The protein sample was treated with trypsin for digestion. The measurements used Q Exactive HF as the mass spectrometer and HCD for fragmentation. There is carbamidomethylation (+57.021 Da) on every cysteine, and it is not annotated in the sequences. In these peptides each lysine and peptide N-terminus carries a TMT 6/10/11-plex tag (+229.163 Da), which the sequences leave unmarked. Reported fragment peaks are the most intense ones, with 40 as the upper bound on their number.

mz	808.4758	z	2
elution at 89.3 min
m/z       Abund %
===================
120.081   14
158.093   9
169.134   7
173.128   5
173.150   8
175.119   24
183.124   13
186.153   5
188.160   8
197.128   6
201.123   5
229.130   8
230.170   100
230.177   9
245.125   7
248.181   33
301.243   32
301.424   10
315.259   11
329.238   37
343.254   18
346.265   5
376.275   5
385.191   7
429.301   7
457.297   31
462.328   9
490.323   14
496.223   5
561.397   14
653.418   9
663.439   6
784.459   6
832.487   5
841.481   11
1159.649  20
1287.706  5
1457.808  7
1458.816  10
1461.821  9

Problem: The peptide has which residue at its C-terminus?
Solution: The residue is arginine (R).

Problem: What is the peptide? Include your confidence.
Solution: VQPVMGISLSLSR
Est. probability: 99%
Other possibilities: none close

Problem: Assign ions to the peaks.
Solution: 175.119 = y1; 832.487 = y8; 1159.649 = y11; 1287.706 = y12; 329.238 = b1; 457.297 = b2; 653.418 = b4; 784.459 = b5; 841.481 = b6; 158.093 = y1-NH3; 245.125 = y2-NH3; 301.243 = a1; 429.301 = a2; 385.191 = int(PVMG); 230.170 = intact tag

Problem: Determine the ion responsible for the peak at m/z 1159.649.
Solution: The peak at m/z 1159.649 is the ion y11, which here means the last 11 residues (PVMGISLSLSR), charge 1+.

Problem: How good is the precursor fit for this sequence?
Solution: The error is +2.5 ppm, given a calculated m/z of 808.4738.

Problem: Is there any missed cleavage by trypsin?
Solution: Zero missed sites.